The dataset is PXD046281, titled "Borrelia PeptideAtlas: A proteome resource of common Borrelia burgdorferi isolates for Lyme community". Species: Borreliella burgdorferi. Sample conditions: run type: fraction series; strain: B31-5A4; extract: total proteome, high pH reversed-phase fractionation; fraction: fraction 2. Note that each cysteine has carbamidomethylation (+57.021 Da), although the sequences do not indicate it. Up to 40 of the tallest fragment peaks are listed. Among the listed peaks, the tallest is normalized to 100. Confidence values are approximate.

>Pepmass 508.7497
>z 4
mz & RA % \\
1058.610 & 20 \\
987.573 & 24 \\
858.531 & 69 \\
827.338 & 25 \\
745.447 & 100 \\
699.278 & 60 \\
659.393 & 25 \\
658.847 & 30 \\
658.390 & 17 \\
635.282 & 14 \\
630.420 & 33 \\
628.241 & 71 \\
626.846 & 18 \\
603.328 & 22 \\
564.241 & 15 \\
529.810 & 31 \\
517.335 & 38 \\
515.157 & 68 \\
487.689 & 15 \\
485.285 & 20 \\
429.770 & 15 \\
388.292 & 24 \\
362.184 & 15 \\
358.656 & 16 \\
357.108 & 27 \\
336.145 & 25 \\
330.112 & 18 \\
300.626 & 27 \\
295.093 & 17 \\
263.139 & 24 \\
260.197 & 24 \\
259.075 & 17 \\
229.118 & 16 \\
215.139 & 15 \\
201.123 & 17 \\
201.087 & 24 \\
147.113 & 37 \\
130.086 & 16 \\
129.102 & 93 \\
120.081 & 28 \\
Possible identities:
- N(deam)M(ox)HDLAQM(ox)AEIDLEKIK 99%
Elemental formula: C85H142N22O31S2
Error: +2.2 ppm
Bonds covered: 13 of 16
Neutral mass: 2030.970 Da
Order not shown by the fragments: N1-D4
Assigned peaks: {"y1": 147.113, "y2": 260.197, "y3": 388.292, "y4": 517.335, "y5": 630.420, "y6": 745.447, "y7": 858.531, "y7(2+)": 429.770, "y8": 987.573, "y9": 1058.610, "y9(2+)": 529.810, "y10(2+)": 603.328, "b4": 515.157, "b5": 628.241, "b6": 699.278, "b7": 827.338, "b8(2+)": 487.689, "y1-H2O": 129.102, "y1-NH3": 130.086, "y8-H2O(2+)": 485.285, "y11-NH3(2+)": 658.847, "b5-CH4SO": 564.241, "b6-CH4SO": 635.282, "internal-AE": 201.087, "internal-DL-CO": 201.123, "internal-DL": 229.118}